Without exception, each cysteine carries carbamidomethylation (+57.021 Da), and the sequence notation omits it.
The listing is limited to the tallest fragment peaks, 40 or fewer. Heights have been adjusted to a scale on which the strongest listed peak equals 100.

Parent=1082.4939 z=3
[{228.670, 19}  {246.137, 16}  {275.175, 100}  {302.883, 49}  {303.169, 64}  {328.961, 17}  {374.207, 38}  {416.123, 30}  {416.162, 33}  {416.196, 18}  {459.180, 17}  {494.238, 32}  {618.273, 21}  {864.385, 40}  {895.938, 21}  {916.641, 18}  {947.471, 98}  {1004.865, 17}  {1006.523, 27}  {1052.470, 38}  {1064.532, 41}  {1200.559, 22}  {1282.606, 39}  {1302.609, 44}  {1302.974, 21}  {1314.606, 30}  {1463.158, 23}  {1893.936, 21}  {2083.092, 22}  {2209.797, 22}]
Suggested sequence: [+26.0157]-IYAEDPDNNFM[+15.9949]PGAGPLVHLSTPSADMSTR [unlikely]; or [+26.0157]-IYAEDP[+15.9949]DNNFMPGAGPLVHLSTPSADMSTR [unlikely]
What each peak is for the first candidate: {"a2": 275.175, "y19++": 947.471, "b2": 303.169, "y12": 1302.609, "y8": 864.385, "y25-CH4SO++": 1282.606, "y10": 1052.470, "b3": 374.207, "y4": 494.238, "y25++": 1314.606, "y28-H2O++": 1463.158, "y19": 1893.936, "b5": 618.273}

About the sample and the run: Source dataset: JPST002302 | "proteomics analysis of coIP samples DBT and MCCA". The origin of the sample is Mus musculus. Conditions of this sample: genotype: wild type; treatment: anti-MCCA antibody pull-down. Digested with trypsin. Mass spectrometer Q Exactive, fragmentation HCD.